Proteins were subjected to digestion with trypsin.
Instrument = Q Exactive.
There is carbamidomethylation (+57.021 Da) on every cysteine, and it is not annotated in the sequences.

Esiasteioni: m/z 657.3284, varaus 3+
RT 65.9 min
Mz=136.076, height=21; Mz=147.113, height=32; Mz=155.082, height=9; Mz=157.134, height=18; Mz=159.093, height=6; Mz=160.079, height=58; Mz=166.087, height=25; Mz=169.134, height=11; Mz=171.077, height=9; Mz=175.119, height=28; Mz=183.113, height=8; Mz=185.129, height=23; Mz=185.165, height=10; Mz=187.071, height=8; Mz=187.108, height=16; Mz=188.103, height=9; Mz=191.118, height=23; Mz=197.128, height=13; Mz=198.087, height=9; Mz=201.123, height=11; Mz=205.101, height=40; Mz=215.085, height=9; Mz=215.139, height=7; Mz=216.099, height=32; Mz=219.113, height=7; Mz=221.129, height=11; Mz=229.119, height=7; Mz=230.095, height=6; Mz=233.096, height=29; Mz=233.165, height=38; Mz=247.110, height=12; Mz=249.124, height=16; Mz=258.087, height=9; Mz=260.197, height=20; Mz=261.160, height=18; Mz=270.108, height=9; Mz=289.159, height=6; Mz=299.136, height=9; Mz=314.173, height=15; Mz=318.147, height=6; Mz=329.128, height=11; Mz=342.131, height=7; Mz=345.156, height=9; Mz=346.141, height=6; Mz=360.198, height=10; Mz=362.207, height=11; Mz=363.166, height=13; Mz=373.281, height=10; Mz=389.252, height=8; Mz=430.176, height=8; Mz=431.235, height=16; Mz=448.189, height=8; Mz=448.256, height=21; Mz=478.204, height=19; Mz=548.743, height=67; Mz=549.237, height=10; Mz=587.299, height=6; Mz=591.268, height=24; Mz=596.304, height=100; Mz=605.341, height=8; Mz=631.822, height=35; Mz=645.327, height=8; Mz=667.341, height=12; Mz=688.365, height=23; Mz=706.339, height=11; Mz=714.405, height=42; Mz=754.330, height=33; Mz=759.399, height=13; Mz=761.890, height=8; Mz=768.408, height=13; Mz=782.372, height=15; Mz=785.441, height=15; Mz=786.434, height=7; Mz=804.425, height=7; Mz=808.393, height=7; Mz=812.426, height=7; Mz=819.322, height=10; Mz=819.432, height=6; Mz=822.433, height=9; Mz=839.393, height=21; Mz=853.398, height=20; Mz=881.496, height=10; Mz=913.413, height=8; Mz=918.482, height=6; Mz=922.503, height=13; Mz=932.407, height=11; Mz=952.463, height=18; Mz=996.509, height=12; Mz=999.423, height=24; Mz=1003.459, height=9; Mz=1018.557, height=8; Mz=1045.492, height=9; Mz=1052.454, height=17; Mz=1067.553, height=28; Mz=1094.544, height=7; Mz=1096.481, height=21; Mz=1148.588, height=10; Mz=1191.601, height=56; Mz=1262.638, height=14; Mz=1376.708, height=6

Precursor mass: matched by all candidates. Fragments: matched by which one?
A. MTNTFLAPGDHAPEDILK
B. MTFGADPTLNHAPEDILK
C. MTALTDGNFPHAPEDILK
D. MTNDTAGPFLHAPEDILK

A: MTNTFLAPGDHAPEDILK. In terms of matched b and y ions, the counts are 15 for A, 7 for B, 7 for C and 8 for D.

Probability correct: 99%
Peak identities: 147.113 is y(1), 260.197 is y(2), 373.281 is y(3), 714.405 is y(6), 785.441 is y(7), 922.503 is y(8), 1094.544 is y(10), 1191.601 is y(11), 596.304 is y(11)²⁺, 1262.638 is y(12), 631.822 is y(12)²⁺, 688.365 is y(13)²⁺, 812.426 is y(15)²⁺, 233.096 is b(2), 448.189 is b(4), 768.408 is y(7)-NH3, 587.299 is y(11)-H2O²⁺, 215.085 is b(2)-H2O, 329.128 is b(3)-H2O, 430.176 is b(4)-H2O, 205.101 is a(2), 270.108 is int PGD, 342.131 is int PED, 345.156 is int NTF-H2O, 362.207 is int TFL, 363.166 is int NTF, 478.204 is int PGDHA
Probable second peptide in the scan: KLPLSVACADMDYDITR, 3+, precursor 656.66. Ions: 175.119 is y(1), 389.252 is y(3), 667.341 is y(5), 782.372 is y(6), 913.413 is y(7)